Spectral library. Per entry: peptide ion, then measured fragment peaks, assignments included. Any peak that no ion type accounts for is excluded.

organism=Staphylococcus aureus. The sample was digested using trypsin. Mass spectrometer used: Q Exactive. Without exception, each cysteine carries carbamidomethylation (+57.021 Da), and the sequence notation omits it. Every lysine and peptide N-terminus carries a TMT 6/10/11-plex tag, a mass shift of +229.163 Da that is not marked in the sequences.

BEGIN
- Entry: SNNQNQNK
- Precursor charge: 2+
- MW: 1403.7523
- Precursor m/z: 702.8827
230.170 : 999 "whole tag",
289.207 : 82 "a1",
317.202 : 182 "b1",
376.276 : 270 "y1",
403.250 : 50 "a2",
431.245 : 157 "b2",
473.292 : 39 "y2-NH3",
490.318 : 233 "y2",
517.293 : 97 "a3",
545.288 : 177 "b3",
600.368 : 20 "y3-H2O",
601.351 : 66 "y3-NH3",
618.377 : 166 "y3",
693.878 : 160 "prec-H2O^2",
715.393 : 55 "y4-NH3",
732.419 : 250 "y4",
759.394 : 48 "a5",
770.362 : 31 "b5-NH3",
787.389 : 220 "b5",
843.451 : 72 "y5-NH3",
860.478 : 107 "y5",
887.452 : 75 "a6",
898.422 : 33 "b6-NH3",
915.448 : 179 "b6",
957.495 : 38 "y6-NH3",
974.521 : 116 "y6",
1001.500 : 31 "a7",
1012.465 : 45 "b7-NH3",
1029.491 : 151 "b7",
1071.540 : 42 "y7-NH3",
1088.568 : 125 "y7"
END
Match confidence: 99%

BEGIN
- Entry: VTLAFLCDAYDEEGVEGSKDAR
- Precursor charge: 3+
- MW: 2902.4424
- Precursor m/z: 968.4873
120.081 : 127 "imm(F)",
133.043 : 69 "imm(C(cam))",
136.075 : 125 "imm(Y)",
175.119 : 143 "y1",
215.139 : 34 "internal-TL",
229.129 : 34 "y2-NH3",
230.170 : 408 "whole tag",
245.076 : 28 "internal-DE",
246.156 : 999 "y2",
276.064 : 100 "internal-CD",
279.097 : 27 "internal-YD",
286.175 : 43 "internal-TLA",
301.243 : 199 "a1",
329.238 : 288 "b1",
347.101 : 70 "internal-CDA",
361.182 : 36 "y3",
389.148 : 63 "internal-LCD",
430.286 : 236 "b2",
515.375 : 56 "a3",
525.359 : 38 "b3-H2O",
543.369 : 265 "b3",
614.406 : 531 "b4",
617.344 : 70 "internal-GSKD",
733.480 : 55 "a5",
761.477 : 534 "b5",
805.471 : 30 "y5",
845.465 : 45 "y6-NH3",
862.493 : 272 "y6",
874.558 : 331 "b6",
962.483 : 45 "prec-H2O^3",
974.511 : 40 "y7-NH3",
991.535 : 128 "y7",
1034.589 : 61 "b7",
1090.604 : 31 "y8",
1147.625 : 308 "y9",
1149.616 : 210 "b8",
1220.652 : 119 "b9",
1258.660 : 34 "y10-H2O",
1276.670 : 153 "y10",
1383.716 : 30 "b10",
1387.699 : 80 "y11-H2O",
1405.709 : 330 "y11",
1498.743 : 75 "b11",
1503.715 : 28 "y12-NH3",
1520.737 : 121 "y12",
1683.801 : 80 "y13",
1754.837 : 235 "y14",
1869.862 : 49 "y15",
2029.893 : 66 "y16",
2142.978 : 51 "y17",
2290.048 : 65 "y18",
2361.086 : 64 "y19",
2575.215 : 58 "y21",
2658.300 : 115 "b20"
END
Match confidence: 99%